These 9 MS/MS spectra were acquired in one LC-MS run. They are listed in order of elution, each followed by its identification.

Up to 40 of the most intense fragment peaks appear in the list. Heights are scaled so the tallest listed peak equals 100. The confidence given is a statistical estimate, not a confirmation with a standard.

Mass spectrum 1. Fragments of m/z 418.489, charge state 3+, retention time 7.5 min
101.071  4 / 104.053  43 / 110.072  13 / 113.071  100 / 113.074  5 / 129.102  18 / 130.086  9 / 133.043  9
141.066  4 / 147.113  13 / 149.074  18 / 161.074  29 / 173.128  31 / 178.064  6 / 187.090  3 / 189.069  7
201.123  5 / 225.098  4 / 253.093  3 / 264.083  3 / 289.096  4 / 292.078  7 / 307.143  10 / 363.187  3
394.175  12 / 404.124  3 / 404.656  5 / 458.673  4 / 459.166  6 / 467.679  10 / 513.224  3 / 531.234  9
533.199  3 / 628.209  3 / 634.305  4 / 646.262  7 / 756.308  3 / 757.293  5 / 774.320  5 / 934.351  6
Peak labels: y1 (147.113), y2 (307.143), y3 (394.175), y4 (531.234), y5 (646.262), y6 (774.320), y7 (934.351), y7++ (467.679), y8++ (533.199), b2 (189.069), y1-H2O (129.102), y1-NH3 (130.086), y4-H2O (513.224), y6-H2O (756.308), y6-NH3 (757.293), y7-H2O++ (458.673), y7-NH3++ (459.166), a2 (161.074), int. HS (225.098), int. DH (253.093), int. MC(+57.02)-CO (264.083), int. C(+57.02)Q (289.096), int. MC(+57.02) (292.078), int. C(+57.02)QD (404.124), imm. Q (101.071), imm. M (104.053), imm. H (110.072), imm. C(cam) (133.043)
Top candidate: GMMC(+57.02)QDHSC(+57.02)K (confident)
Calculated mass: 1252.4457 Da
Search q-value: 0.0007
Residues whose order the peaks leave open: G1-M2

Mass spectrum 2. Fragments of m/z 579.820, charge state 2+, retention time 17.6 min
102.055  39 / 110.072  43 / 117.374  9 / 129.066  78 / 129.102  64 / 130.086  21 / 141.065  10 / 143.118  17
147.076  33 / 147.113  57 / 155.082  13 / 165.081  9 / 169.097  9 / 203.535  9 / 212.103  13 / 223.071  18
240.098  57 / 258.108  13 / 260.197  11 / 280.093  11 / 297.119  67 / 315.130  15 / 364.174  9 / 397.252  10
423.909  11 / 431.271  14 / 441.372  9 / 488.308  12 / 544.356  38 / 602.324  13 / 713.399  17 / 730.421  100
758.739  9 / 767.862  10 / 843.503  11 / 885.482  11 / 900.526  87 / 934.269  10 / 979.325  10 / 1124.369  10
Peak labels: y1 (147.113), y3 (431.271), y4 (544.356), y6 (730.421), y7 (843.503), y8 (900.526), b2 (258.108), b3 (315.130), y1-H2O (129.102), y1-NH3 (130.086), y6-NH3 (713.399), b2-H2O (240.098), b3-H2O (297.119), a1 (102.055)
Top candidate: EQGLGELRQK with an M+1 precursor (confident)
Calculated mass: 1156.6200 Da
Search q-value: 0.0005
Protein match: Golgin subfamily A member 4 (Golga4, Q91VW5)
Residues whose order the peaks leave open: E1-Q2, G5-E6, R8-Q9

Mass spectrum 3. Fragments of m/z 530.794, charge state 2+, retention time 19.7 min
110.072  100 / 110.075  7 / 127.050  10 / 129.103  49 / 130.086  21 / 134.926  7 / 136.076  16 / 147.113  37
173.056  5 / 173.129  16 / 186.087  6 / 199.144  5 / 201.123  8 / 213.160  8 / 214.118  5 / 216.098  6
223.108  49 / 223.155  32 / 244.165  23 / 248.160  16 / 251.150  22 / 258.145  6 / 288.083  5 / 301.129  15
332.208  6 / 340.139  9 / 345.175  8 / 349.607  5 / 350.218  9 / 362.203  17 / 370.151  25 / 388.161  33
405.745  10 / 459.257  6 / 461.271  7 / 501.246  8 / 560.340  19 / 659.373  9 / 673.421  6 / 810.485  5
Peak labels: y1 (147.113), y2 (248.160), y3 (362.203), y4 (461.271), y5 (560.340), y6 (673.421), y7 (810.485), y7++ (405.745), b3 (388.161), b4 (501.246), y1-H2O (129.103), y1-NH3 (130.086), y3-NH3 (345.175), b3-H2O (370.151), a2 (223.108), int. VV (199.144), int. IV (213.160), int. VN (214.118), int. NT (216.098), int. HI-CO (223.155), int. HI (251.150), int. YH (301.129), int. HIV (350.218), imm. H (110.072), imm. Y (136.076)
Top candidate: SYHIVVNTK (confident)
Calculated mass: 1059.5713 Da
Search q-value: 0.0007
Protein match: Mucin-2 (Muc2, Q80Z19)
Residues whose order the peaks leave open: S1-Y2

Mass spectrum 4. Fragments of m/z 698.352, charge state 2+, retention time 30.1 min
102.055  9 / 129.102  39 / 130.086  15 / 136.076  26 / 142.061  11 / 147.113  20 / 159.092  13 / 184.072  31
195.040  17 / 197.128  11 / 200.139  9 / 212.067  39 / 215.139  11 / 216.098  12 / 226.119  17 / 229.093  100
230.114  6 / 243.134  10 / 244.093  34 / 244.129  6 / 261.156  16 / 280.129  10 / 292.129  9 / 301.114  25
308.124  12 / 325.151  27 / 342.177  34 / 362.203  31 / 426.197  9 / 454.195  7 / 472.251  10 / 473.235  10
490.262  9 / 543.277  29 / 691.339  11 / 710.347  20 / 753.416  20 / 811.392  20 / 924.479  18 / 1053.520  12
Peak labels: y1 (147.113), y2 (261.156), y3 (362.203), y4 (490.262), y6 (710.347), y7 (811.392), y8 (924.479), y9 (1053.520), b2 (229.093), b3 (342.177), y1-H2O (129.102), y1-NH3 (130.086), y2-NH3 (244.129), y4-H2O (472.251), y4-NH3 (473.235), b2-NH3 (212.067), b3-NH3 (325.151), b4-NH3 (454.195), int. LT-H2O (197.128), int. LT (215.139), int. TN (216.098), int. QT (230.114), int. LE (243.134), int. YQ (292.129), imm. E (102.055), imm. Y (136.076)
Top candidate: NNLELTGYQTNK with an M+1 precursor (confident)
Calculated mass: 1393.6838 Da
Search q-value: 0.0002
Protein match: Cystatin-A (Csta, P56567)
Residues whose order the peaks leave open: G7-Y8

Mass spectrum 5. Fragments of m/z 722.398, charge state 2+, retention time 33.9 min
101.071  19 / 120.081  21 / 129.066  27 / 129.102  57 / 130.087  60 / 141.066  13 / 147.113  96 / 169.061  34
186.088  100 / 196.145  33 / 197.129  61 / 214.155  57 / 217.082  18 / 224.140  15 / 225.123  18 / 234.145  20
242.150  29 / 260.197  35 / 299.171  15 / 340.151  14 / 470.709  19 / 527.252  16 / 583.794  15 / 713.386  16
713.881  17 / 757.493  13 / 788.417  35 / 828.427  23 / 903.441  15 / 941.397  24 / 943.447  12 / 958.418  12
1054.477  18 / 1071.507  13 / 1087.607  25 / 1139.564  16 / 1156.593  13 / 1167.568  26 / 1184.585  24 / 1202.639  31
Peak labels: y1 (147.113), y2 (260.197), y6 (757.493), y10 (1087.607), y11 (1202.639), b2 (242.150), b9 (958.418), b10 (1071.507), b11 (1184.585), y1-H2O (129.102), y1-NH3 (130.087), b2-H2O (224.140), b2-NH3 (225.123), b3-NH3 (340.151), b9-NH3 (941.397), b9-H2O++ (470.709), b10-NH3 (1054.477), b10-H2O++ (527.252), b11-NH3 (1167.568), b11-H2O++ (583.794), a1 (101.071), a2 (214.155), a11 (1156.593), parent-H2O++ (713.386), parent-NH3++ (713.881), int. GA (129.066)
Top candidate: QLN(+0.98)SGADRDLLIK (confident)
Calculated mass: 1442.7729 Da
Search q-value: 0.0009
Protein match: Calcium-activated chloride channel regulator 1 (Clca1, Q9D7Z6)
Residues whose order the peaks leave open: Q1-L2, S4-D7, R8-D9

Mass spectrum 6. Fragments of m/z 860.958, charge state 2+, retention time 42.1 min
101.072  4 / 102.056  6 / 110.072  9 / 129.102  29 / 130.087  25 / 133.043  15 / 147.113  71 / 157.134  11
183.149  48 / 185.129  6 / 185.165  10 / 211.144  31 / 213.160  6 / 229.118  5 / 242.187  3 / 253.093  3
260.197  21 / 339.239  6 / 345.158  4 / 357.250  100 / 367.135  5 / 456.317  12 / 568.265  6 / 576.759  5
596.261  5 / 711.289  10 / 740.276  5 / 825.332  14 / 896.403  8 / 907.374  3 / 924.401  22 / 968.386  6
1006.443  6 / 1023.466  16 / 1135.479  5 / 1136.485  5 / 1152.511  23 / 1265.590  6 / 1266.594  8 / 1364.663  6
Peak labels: y1 (147.113), y2 (260.197), y3 (357.250), y4 (456.317), b2 (185.129), b3 (345.158), b5 (596.261), b6 (711.289), b7 (825.332), b8 (924.401), b9 (1023.466), b10 (1152.511), b10++ (576.759), b11 (1265.590), b12 (1364.663), y1-H2O (129.102), y1-NH3 (130.087), y2-H2O (242.187), y3-H2O (339.239), b8-NH3 (907.374), b9-NH3 (1006.443), b10-NH3 (1135.479), a2 (157.134), a5 (568.265), a8 (896.403), int. PL-CO (183.149), int. IV-CO (185.165), int. PL (211.144), int. IV (213.160), int. VE (229.118), int. HD (253.093), int. NHD (367.135), imm. E (102.056), imm. H (110.072), imm. C(cam) (133.043), b10-NH3 13C (1136.485), b11 13C (1266.594)
Top candidate: AIC(+57.02)NHDNVVEIVPLK (confident)
Calculated mass: 1719.8978 Da
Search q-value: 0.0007
Protein match: Mucin-2 (Muc2, Q80Z19)
Residues whose order the peaks leave open: A1-I2, N4-H5

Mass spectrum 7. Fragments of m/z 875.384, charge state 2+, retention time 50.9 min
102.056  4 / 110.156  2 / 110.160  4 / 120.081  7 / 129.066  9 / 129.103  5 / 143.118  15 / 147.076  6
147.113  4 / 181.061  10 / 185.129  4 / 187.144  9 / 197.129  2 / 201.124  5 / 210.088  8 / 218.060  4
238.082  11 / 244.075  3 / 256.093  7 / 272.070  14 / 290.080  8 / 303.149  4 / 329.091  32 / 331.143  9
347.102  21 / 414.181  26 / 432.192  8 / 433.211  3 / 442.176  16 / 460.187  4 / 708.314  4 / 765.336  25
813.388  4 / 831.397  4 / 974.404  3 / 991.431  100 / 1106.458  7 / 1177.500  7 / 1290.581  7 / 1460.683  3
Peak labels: y5 (708.314), y6 (765.336), y8 (991.431), y9 (1106.458), y10 (1177.500), y11 (1290.581), y13 (1460.683), b2 (290.080), b3 (347.102), b4 (460.187), y8-NH3 (974.404), b2-H2O (272.070), b3-H2O (329.091), b4-H2O (442.176), a1 (102.056), a4 (432.192), int. LA (185.129), int. C(+57.02)G (218.060), int. C(+57.02)GI (331.143), imm. F (120.081)
Top candidate: EC(+57.02)GILADPEGPFREC(+57.02) (confident)
Calculated mass: 1748.7498 Da
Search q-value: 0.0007
Protein match: Mucin-2 (Fcgbp, E9Q9C6)
Residues whose order the peaks leave open: E1-C2, P8-E9, P11-C15

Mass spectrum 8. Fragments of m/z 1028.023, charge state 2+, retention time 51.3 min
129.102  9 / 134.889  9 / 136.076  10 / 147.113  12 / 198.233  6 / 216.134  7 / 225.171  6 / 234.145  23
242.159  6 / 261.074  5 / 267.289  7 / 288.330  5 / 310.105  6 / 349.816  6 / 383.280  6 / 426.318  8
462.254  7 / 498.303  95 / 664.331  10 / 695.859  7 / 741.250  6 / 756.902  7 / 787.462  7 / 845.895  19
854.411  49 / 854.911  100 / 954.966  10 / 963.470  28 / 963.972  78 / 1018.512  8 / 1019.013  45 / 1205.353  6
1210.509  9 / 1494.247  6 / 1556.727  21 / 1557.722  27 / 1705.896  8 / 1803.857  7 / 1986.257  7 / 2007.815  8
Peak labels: y1 (147.113), y2 (234.145), y4 (462.254), y6 (664.331), y14 (1556.727), b3 (383.280), b4 (498.303), b12++ (695.859), b15++ (854.411), y1-H2O (129.102), y2-H2O (216.134), b15-NH3++ (845.895), b16-NH3 (1803.857), parent-H2O++ (1018.512), parent-NH3++ (1019.013), imm. Y (136.076), b15++ 13C (854.911), y14 13C (1557.722)
Top candidate: RIIDSARSAYQEAMDISK with an M+1 precursor (fairly confident)
Calculated mass: 2053.0262 Da
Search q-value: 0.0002
Protein match: 14-3-3 protein sigma (Sfn, O70456)
Residues whose order the peaks leave open: R1-I3, S5-E12, A13-M14

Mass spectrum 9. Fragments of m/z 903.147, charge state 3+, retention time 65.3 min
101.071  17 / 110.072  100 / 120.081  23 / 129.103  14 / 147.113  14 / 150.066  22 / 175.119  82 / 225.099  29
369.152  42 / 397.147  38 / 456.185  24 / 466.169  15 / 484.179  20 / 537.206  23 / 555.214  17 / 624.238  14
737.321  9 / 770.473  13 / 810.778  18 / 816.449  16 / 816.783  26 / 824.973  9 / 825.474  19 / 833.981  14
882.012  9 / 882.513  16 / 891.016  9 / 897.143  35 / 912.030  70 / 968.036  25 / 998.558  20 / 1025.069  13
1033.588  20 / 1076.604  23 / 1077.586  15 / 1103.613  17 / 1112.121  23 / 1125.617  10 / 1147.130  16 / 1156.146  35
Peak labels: y1 (175.119), y13++ (770.473), y16++ (912.030), y19++ (1076.604), y20++ (1112.121), y22+++ (816.449), b4 (397.147), b5 (484.179), b6 (555.214), y17-NH3++ (968.036), y20-NH3++ (1103.613), y21-NH3++ (1147.130), b5-H2O (466.169), b6-H2O (537.206), b7-H2O (624.238), b8-H2O (737.321), a4 (369.152), a5 (456.185), parent-NH3+++ (897.143), int. HS (225.099), imm. H (110.072), y22+++ 13C (816.783)
Top candidate: GSDHSASLEPGELAELVRSVRLVER with an M+1 precursor (fairly confident)
Calculated mass: 2705.4097 Da
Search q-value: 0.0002
Protein match: N-acetylneuraminate-9-phosphate synthase (Nans, Q99J77)
Residues whose order the peaks leave open: G1-D3, S7-E9, P10-E12, L13-E24

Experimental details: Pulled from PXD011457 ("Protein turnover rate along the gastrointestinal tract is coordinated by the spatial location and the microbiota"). Species: Mus musculus. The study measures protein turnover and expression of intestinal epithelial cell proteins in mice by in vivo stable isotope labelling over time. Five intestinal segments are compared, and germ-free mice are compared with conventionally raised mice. Sample conditions: treatment: germ-free. The protease used was trypsin. Ions fragmented via HCD.